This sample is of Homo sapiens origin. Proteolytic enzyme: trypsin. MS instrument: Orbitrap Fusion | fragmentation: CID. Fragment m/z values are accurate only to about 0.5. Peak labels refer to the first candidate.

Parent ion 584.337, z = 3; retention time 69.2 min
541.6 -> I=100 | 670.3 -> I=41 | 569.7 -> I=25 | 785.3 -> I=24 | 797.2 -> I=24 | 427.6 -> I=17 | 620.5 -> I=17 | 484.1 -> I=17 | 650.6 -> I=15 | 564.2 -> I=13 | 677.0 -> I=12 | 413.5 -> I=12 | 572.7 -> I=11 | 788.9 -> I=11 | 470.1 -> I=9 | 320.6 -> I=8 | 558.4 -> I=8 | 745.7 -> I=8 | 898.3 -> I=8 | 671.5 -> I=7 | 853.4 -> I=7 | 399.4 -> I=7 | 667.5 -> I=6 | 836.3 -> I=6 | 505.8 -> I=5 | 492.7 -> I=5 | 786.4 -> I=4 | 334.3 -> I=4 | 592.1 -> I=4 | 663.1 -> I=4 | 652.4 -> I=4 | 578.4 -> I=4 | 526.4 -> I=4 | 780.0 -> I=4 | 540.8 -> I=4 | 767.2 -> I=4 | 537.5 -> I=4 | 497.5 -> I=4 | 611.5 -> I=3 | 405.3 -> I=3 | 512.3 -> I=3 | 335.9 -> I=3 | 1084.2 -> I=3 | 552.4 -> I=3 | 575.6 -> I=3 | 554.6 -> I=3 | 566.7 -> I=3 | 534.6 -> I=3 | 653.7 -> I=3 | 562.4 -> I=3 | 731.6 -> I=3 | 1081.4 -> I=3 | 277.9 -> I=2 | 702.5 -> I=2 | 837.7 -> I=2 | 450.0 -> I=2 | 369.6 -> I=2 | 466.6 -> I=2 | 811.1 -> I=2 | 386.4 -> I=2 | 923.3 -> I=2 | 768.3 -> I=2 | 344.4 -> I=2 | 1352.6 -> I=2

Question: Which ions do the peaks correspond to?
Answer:
| m/z | ion |
|---|---|
| 512.3 | y4 |
| 670.3 | y6 +TG |
| 335.9 | y6^2 |
| 785.3 | y7 +D |
| 386.4 | b1 +[TMT6plex]-R |
| 667.5 | b4 +PAI |
| 334.3 | b4^2 |
| 427.6 | b5^2 +W |
| 484.1 | b6^2 +I |
| 541.6 | b7^2 +D |
| 620.5 | b9^2 +TG |
| 1352.6 | b10 +I |
| 677.0 | b10^2 |
| 788.9 | b12^2 +HS |
| 650.6 | b4-NH3 |
| 671.5 | y6 M+1 |
| 786.4 | y7 M+1 |

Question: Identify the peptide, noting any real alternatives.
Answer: [TMT6plex]-RPAIWIDTGIHSR
Estimated confidence: secure